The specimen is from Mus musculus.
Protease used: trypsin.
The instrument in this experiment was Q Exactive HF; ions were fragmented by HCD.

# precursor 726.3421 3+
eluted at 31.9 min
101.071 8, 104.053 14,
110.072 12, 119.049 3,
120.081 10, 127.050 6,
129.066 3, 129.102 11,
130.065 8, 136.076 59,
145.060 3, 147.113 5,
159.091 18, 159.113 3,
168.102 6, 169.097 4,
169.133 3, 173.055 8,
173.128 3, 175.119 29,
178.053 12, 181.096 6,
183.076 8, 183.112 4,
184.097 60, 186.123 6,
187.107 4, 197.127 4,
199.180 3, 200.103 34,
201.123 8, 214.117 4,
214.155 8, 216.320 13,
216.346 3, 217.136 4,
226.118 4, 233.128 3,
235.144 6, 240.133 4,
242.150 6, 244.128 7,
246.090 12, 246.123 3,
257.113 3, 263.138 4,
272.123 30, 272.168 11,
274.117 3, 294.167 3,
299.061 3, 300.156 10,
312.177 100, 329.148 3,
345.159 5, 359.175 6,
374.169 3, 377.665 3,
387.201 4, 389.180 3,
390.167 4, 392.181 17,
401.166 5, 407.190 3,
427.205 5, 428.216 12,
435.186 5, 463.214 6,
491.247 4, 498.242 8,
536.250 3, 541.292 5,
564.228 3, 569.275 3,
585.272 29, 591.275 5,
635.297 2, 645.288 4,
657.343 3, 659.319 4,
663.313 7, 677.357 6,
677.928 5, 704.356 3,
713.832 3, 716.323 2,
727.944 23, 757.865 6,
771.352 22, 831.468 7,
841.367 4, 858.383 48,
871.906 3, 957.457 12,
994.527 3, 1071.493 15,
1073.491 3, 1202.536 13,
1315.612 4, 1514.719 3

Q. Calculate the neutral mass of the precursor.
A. It comes to 2176.004 Da, via (m/z − 1.00728) × 3.

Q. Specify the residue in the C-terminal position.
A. Arginine, i.e. R.

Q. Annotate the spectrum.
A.
175.119 → y1
312.177 → y2
427.205 → y3
498.242 → y4
585.272 → y5
771.352 → y6
858.383 → y7
957.457 → y8
1071.493 → y9
536.250 → y9++
1202.536 → y10
1315.612 → y11
1514.719 → y13
757.865 → y13++
871.906 → y14++
173.055 → b2
272.123 → b3
435.186 → b4
294.167 → y2-H2O
377.665 → y6-NH3++
841.367 → y7-NH3
713.832 → y12-NH3++
645.288 → b5-H2O
716.323 → b6-H2O
145.060 → a2
244.128 → a3
407.190 → a4
159.113 → int VS-CO
169.097 → int VS-H2O
186.123 → int NV-CO
187.107 → int VS
200.103 → int AQ
214.117 → int NV
214.155 → int QI-CO
235.144 → int VY-CO
242.150 → int QI
246.090 → int MN
246.123 → int SW-CO
263.138 → int VY
274.117 → int SW
300.156 → int K(+100.02)A
345.159 → int MNV
359.175 → int IMN
392.181 → int YK(+100.02)
428.216 → int K(+100.02)AQ
491.247 → int VYK(+100.02)
591.275 → int YK(+100.02)AQ
101.071 → imm Q
104.053 → imm M
110.072 → imm H
136.076 → imm Y
159.091 → imm W

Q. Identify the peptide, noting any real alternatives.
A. GDVYK(+100.02)AQIMNVSWSADHR
Posterior probability: 0.99